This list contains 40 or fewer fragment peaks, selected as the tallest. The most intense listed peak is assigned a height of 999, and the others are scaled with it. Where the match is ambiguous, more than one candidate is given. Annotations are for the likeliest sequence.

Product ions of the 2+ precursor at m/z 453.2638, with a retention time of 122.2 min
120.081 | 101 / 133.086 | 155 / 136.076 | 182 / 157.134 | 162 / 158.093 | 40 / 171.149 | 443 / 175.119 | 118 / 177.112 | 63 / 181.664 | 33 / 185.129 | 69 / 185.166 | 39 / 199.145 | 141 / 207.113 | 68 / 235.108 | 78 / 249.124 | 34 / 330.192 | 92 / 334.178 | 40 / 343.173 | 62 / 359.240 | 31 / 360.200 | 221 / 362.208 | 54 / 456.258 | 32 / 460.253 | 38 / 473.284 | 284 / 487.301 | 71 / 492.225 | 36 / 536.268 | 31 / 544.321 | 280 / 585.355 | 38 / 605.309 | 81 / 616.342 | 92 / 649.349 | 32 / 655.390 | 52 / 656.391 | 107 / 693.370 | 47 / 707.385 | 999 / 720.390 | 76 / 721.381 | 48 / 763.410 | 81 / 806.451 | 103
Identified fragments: 136.076 (Imm-Y); 157.134 (internal AL-CO); 158.093 (y1-NH3); 171.149 (a2); 175.119 (y1); 185.129 (internal AL); 199.145 (b2); 207.113 (internal YA-CO); 235.108 (internal YA); 334.178 (internal VYA); 343.173 (y4-NH3); 360.200 (y4); 362.208 (b3); 456.258 (y5-NH3); 473.284 (y5); 544.321 (y6); 707.385 (y7); 806.451 (y8)
Candidates, best first:
1. VVYALGGAR, probability 99%
Chemical formula: C41H68N12O11; Calculated monoisotopic mass: 904.5131 Da; Error: -0.0 ppm; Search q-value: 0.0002; Source protein: Diacyltrehalose acyltransferase Chp2 (chp2, O50440); Neutral mass: 904.513 Da; Order not fixed by the main ion series: G6-A8

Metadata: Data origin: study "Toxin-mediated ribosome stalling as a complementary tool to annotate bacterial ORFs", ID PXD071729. The sample is from Mycobacterium tuberculosis H37Rv. Enzymatic digestion was performed using trypsin. Acquired on Orbitrap Eclipse.